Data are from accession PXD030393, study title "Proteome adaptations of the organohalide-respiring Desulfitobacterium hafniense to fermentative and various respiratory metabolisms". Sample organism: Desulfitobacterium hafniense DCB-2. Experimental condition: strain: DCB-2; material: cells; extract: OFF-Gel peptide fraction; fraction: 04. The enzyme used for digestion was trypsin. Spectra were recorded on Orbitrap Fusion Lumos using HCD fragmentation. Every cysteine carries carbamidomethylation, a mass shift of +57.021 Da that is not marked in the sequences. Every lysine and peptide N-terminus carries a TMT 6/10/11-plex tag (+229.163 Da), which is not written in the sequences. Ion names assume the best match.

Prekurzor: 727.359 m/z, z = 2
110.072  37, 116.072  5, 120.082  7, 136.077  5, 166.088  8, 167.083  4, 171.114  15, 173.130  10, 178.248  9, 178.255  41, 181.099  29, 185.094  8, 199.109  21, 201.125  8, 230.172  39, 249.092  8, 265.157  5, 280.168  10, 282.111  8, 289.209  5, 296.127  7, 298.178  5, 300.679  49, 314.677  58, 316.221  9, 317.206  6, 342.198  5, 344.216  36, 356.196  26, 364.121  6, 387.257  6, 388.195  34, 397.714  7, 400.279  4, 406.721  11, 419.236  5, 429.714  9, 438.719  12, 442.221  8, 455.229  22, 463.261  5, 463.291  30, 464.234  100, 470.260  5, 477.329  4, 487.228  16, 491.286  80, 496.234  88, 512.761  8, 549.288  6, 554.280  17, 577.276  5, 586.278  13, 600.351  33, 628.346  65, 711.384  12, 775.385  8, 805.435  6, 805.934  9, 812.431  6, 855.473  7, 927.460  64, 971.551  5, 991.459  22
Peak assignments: 110.072: imm(H), 120.082: imm(F), 166.088: y(1), 230.172: cleaved tag, 265.157: y(2), 280.168: int PTV-H2O, 298.178: int PTV, 316.221: a(1), 344.216: b(1), 364.121: int M(ox)TD, 429.714: b(5)-H2O^2+, 438.719: b(5)^2+, 463.261: y(4), 463.291: a(2), 487.228: b(6)-H2O^2+, 491.286: b(2), 496.234: b(6)^2+, 586.278: b(8)-H2O^2+, 600.351: a(3), 628.346: b(3), 711.384: b(4)-CH4SO, 775.385: b(4), 812.431: b(5)-CH4SO, 927.460: b(6)-CH4SO, 991.459: b(6)
Assignment: NFHM(ox)TDPTVF
Chance of being right: 0.99
Mods: oxidation on M4
Chemical formula: C63[13C]4H97N14[15N]O19S
Calculated monoisotopic mass: 1452.6910 Da
Share of listed intensity explained: 51%
Cleavages seen: 8 of 9
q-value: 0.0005
From protein: UPF0182 protein DSY1630 (DSY1630, Q24X23)
Location: 670-679
Species: Desulfitobacterium hafniense
Observed mass: 1452.703 Da
Peptide ends: one end was not made by the enzyme
Residues the ladder does not order: P7-T8